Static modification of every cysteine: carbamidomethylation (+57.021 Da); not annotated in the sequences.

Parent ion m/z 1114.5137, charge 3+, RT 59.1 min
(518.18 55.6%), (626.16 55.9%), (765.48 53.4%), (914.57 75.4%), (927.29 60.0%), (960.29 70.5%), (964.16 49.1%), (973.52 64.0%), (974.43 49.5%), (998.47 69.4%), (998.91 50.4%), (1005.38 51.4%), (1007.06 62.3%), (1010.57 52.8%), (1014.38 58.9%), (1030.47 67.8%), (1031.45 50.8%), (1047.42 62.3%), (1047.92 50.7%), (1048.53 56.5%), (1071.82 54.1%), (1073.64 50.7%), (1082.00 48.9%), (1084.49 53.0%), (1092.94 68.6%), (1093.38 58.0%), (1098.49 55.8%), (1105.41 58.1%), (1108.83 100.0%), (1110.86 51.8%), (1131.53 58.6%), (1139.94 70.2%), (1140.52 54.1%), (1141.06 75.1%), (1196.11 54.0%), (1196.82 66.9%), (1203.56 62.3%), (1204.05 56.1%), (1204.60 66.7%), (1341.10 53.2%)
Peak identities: 973.52: y20^2 | 1139.94: y23^2 or b21^2 | 1203.56: y24^2 or b23^2
Hits:
1. EAEGCDCLQGFQLCHSLGGGTGAGM(+15.99)GTLLISK selected as M+1 (0.35)
2. something unlisted (0.65)

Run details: The peptides come from proteins digested with trypsin. Run on Orbitrap Fusion, fragmented with HCD. Fragment tolerance: 0.5 m/z.